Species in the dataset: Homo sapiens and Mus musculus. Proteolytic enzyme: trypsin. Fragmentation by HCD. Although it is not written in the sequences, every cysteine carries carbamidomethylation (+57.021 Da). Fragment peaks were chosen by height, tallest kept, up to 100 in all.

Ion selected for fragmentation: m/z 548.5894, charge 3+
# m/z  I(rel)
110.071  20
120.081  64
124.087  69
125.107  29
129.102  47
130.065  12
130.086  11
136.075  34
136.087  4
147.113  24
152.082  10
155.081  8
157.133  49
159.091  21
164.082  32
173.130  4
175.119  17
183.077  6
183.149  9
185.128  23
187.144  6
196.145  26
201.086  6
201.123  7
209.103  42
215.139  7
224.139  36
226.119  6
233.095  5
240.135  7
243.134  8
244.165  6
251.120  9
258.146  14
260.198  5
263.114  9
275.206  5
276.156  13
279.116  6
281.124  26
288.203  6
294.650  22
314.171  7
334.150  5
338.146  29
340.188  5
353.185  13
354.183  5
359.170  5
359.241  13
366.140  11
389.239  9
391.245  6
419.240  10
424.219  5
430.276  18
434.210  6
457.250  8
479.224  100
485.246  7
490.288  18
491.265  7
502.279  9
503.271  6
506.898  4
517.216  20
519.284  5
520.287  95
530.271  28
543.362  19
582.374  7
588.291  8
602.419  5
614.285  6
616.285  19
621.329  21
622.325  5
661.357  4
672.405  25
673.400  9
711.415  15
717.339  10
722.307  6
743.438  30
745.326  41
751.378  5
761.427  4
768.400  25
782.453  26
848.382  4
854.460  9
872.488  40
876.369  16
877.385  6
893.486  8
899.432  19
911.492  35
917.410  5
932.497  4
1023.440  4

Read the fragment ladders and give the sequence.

The neutral mass of the precursor (m/z 548.5894, 3+) is 1642.746 Da.

Series: y; read from: C-terminus; start: water plus a proton (19.018):
y1 147.113: +128.095 = K
y2 276.156: +129.043 = E
y3 389.239: +113.083 = L/I
y4 490.288: +101.049 = T
y5 621.329: +131.041 = M
y6 768.400: +147.071 = F
y7 899.432: +131.032 = M
From the last y ion up to MH+: 744.32 = residues left unassigned

b-ion ladder, read starting at the N-terminus, from a single proton (1.007):
b ion 517.216: +516.209 = residues left unassigned
b ion 616.285: +99.069 = V
b ion 745.326: +129.041 = E
b ion 876.369: +131.043 = M
b ion 1023.440: +147.071 = F

These singly charged ions give only part of the sequence: <516.209>VEMFMTLEK. Leu and Ile weigh the same, so both are written L.

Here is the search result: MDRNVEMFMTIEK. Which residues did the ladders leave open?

The gap of 516.209 is MDRN, calculated 516.211.
Calculated mass 1642.752 Da; observed 1642.746 Da.

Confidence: 0.99
Fragment ions: 147.113 -> y1 | 276.156 -> y2 | 389.239 -> y3 | 490.288 -> y4 | 621.329 -> y5 | 768.400 -> y6 | 899.432 -> y7 | 517.216 -> b4 | 616.285 -> b5 | 745.326 -> b6 | 876.369 -> b7 | 1023.440 -> b8 | 129.102 -> y1-H2O | 130.086 -> y1-NH3 | 258.146 -> y2-H2O | 751.378 -> y6-NH3 | 588.291 -> a5 | 717.339 -> a6 | 120.081 -> imm. F